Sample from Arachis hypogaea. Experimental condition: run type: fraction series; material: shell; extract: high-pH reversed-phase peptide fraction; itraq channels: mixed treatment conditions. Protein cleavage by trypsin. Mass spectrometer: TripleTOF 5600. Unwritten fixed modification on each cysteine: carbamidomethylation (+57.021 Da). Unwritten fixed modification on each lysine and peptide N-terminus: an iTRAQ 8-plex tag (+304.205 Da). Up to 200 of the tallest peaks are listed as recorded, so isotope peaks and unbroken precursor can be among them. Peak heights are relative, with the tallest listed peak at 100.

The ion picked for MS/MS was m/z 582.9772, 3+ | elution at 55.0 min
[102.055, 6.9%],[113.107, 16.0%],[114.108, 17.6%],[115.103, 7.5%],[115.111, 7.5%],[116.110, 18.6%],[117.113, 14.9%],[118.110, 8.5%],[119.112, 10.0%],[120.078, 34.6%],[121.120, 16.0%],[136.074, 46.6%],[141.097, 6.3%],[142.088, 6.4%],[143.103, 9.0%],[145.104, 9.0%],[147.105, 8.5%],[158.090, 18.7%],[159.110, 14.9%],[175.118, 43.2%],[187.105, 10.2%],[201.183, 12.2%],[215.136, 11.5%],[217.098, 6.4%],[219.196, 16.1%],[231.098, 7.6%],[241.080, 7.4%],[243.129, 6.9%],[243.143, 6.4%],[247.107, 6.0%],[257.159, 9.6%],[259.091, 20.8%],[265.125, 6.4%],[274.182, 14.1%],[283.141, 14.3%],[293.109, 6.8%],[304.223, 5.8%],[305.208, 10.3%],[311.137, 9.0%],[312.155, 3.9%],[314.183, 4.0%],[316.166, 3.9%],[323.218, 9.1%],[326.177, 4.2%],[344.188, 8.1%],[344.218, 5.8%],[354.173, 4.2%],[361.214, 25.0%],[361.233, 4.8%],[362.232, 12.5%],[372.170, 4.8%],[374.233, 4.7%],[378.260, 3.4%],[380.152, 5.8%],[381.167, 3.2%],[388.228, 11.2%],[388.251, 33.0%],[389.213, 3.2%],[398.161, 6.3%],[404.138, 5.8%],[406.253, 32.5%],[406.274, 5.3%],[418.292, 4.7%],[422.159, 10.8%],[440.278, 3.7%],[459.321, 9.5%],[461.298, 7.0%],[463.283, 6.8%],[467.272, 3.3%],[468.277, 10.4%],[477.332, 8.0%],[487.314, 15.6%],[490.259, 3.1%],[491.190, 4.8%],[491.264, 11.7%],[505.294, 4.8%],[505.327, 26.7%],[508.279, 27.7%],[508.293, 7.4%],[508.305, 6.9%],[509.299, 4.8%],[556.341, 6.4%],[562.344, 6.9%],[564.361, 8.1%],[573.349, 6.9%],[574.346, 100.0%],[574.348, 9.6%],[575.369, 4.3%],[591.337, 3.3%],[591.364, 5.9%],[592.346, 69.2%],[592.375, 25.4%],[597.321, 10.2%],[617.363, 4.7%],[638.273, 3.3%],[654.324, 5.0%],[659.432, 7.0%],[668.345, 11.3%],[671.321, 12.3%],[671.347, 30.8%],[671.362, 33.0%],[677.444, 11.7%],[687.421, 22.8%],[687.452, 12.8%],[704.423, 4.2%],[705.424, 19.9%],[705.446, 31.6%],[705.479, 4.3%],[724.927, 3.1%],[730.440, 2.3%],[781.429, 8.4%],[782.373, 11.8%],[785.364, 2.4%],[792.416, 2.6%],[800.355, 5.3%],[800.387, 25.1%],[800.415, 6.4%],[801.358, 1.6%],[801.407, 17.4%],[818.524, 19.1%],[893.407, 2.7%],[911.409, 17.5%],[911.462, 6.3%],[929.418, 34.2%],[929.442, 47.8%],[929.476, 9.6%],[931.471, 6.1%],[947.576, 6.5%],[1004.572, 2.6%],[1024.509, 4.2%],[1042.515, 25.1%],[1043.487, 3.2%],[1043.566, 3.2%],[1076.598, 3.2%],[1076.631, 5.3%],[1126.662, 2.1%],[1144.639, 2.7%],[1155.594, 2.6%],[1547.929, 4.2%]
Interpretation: TVSLLEEYFSVR, probability 99%
Modifications: only the fixed ones | Precursor mass error: -23.4 ppm | Backbone bonds with an ion: 11 of 11 | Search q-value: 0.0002 | Stretches of unproven order: none
Peaks accounted for:
mz,ion
102.055,Imm-E
113.107,reporter ion
114.108,reporter ion
115.103,reporter ion
115.111,reporter ion
116.110,reporter ion
117.113,reporter ion
118.110,reporter ion
119.112,reporter ion
121.120,reporter ion
136.074,Imm-Y
158.090,y1-NH3
159.110,int. VS-CO
175.118,y1
187.105,int. VS
215.136,int. LE-CO
231.098,int. EE-CO
241.080,int. EE-H2O
243.129,int. LE
257.159,y2-NH3
259.091,int. EE
274.182,y2
283.141,int. YF-CO
293.109,int. EY
305.208,whole tag
311.137,int. YF
344.188,y3-NH3
361.214,y3
372.170,int. LEE
378.260,a1
404.138,int. EEY-H2O
406.253,b1
422.159,int. EEY
477.332,a2
487.314,b2-H2O
490.259,y4-H2O
491.264,y4-NH3
505.327,b2
508.293,y4
509.299,y4 M+1
564.361,a3
574.348,b3-H2O
592.375,b3
654.324,y5-NH3
671.347,y5
671.362,y11 2+
677.444,a4
687.421,b4-H2O
705.446,b4
782.373,y6-H2O
800.387,y6
818.524,b5
911.409,y7-H2O
929.442,y7
947.576,b6
1024.509,y8-H2O
1042.515,y8
1076.631,b7
1155.594,y9